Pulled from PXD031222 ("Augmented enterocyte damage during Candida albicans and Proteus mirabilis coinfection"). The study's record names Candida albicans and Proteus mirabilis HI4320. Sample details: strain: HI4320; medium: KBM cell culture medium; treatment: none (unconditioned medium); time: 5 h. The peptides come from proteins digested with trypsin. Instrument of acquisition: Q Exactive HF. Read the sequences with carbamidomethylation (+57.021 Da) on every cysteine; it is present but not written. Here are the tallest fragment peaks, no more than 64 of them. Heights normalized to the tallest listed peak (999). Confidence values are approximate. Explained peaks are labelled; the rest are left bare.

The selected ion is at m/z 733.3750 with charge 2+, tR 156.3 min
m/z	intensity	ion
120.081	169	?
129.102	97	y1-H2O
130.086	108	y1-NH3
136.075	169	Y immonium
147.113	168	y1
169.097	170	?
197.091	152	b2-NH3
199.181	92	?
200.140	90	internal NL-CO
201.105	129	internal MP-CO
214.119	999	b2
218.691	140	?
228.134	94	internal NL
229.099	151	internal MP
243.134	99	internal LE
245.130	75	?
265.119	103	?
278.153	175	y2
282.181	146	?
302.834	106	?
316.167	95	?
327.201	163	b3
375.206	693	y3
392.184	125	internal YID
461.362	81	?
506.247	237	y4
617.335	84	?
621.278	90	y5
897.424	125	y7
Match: VNLLEYIDMPMK
Reliability: 0.99
Mods: none; Molecular formula: C66H108N14O19S2; Calculated mass: 1464.7357 Da; Precursor error: -0.1 ppm; Share of listed intensity explained: 75%; Backbone bonds with an ion: 8 of 11; Neutral mass: 1464.735 Da; Residues whose order the peaks leave open: V1-N2, L4-E5, Y6-I7